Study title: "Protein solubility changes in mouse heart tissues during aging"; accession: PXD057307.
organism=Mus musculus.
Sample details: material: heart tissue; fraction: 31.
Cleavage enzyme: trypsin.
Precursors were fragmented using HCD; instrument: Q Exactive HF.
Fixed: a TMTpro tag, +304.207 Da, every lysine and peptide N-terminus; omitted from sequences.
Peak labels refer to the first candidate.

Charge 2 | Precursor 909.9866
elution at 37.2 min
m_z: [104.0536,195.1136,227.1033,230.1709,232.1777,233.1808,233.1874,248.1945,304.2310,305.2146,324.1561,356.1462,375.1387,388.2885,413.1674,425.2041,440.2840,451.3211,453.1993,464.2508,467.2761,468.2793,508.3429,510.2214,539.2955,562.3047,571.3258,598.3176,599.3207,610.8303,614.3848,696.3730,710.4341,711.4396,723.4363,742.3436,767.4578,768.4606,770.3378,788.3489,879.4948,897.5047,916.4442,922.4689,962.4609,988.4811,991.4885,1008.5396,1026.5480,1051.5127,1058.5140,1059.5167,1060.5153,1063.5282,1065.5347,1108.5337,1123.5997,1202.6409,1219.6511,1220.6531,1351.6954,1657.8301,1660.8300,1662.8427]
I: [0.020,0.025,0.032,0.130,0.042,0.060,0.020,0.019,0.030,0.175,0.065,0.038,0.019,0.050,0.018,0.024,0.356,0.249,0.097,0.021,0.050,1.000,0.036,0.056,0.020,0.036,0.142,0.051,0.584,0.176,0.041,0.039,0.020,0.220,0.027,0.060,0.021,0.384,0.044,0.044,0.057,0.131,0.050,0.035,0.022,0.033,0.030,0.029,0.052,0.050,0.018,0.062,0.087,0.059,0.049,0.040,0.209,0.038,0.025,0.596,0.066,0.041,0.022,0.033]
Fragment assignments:
mz,ion
451.3211,y1 +K
614.3848,y2 +Y
711.4396,y3 +P
768.4606,y4 +G
897.5047,y5 +E
1026.5480,y6 +E
1123.5997,y7 +P
562.3047,y7++
1220.6531,y8 +P
610.8303,y8++
1351.6954,y9 +M
468.2793,b1 +Y
599.3207,b2 +M
696.3730,b3 +P
922.4689,b5 +PE
1051.5127,b6 +E
1108.5337,b7 +G
879.4948,y5-H2O
1008.5396,y6-H2O
1202.6409,y8-H2O
440.2840,a1
571.3258,a2
195.1136,int. PP
227.1033,int. PE
324.1561,int. PPE
356.1462,int. PEE
413.1674,int. PEEG
453.1993,int. PPEE
510.2214,int. PPEEG
104.0536,Imm-M
305.2146,whole tag
Best hit: YMPPEEGPYK - 0.99
Mass error: +3.7 ppm | Matched intensity: 79% | Bond coverage: 9 of 9 | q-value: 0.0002 | From protein: Filamin-C (Flnc, Q8VHX6) | Residues: 1029-1038 | Species: Mus musculus | Measured neutral mass: 1817.959 Da